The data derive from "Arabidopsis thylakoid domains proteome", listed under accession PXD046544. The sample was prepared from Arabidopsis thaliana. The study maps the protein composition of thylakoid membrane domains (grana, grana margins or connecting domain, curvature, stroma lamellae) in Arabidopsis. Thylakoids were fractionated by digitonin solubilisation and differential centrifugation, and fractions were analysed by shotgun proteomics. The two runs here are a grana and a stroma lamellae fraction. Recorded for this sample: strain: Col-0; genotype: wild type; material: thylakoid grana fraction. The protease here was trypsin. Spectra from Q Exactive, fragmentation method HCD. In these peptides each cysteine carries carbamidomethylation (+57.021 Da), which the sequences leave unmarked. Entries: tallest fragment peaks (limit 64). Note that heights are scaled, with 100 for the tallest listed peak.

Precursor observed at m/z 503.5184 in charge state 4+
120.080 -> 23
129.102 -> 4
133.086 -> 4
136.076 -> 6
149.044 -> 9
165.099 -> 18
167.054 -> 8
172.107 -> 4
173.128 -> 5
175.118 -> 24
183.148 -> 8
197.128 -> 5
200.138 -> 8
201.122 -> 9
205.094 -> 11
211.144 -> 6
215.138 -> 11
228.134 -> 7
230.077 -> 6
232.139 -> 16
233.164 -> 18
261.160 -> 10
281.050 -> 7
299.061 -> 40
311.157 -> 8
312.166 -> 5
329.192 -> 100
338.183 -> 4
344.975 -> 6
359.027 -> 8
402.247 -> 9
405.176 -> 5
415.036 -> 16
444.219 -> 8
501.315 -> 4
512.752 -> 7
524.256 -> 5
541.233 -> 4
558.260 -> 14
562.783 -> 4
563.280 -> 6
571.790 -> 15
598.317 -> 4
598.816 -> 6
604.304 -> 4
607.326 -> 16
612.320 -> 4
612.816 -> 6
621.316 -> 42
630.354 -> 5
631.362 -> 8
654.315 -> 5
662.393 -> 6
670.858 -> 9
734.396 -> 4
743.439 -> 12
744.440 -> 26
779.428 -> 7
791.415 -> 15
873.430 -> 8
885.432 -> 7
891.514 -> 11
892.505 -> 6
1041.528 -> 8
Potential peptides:
1) GLPW(diox)YRVHTVVLNDPGR: 80%
Measured neutral mass: 2010.044 Da
Peaks accounted for: imm Y = 136.08, y3^2+ = 165.10, TV-CO internal = 173.13, y1 = 175.12, LP-CO internal = 183.15, LN-CO internal = 200.14, TV internal = 201.12, LP internal = 211.14, LN internal = 228.13, ND internal = 230.08, y2 = 232.14, y3-NH3 = 312.17, y3 = 329.19, VHT internal = 338.18, y4 = 444.22, b8-NH3^2+ = 512.75, y5-NH3 = 541.23, y5 = 558.26, b9-H2O^2+ = 562.78, b9-NH3^2+ = 563.28, b9^2+ = 571.79, b10-H2O^2+ = 612.32, y6-NH3 = 654.32, b11^2+ = 670.86, b8 = 1041.53